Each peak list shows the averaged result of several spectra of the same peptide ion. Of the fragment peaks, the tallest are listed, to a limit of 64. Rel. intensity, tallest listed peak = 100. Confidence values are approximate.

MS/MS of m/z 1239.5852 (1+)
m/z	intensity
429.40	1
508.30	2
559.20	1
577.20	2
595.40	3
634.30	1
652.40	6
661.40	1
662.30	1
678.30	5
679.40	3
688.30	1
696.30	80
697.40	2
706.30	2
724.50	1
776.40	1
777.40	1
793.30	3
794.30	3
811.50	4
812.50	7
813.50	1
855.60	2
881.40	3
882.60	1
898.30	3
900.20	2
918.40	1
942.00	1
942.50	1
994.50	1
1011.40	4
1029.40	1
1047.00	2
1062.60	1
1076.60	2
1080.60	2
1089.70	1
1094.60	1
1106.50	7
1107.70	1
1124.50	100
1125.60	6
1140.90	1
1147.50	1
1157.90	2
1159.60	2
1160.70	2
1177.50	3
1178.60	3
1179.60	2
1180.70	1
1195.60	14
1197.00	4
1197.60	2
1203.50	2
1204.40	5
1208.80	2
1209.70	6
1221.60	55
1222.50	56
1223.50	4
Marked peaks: 696.30 [y6]; 1011.40 [y9 +ISD]; 1124.50 [y10 +I]; 1221.60 [precursor-18]; 1222.50 [precursor-17]; 697.40 [y6 M+1]; 1125.60 [y10 M+1]
Leading candidate: DIISDTSGEFR
Conf.: 0.99
Elemental formula: C52H82N14O21
Calculated monoisotopic mass: 1238.5779 Da
Matched intensity: 68%
Protein's organism: Rattus norvegicus
Order not shown by the fragments: I3-D5, T6-R11

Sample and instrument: Sampled organism(s): Rattus norvegicus. The fragmentation method was CID. Fragments were measured at unit resolution, so match them within 0.5 m/z.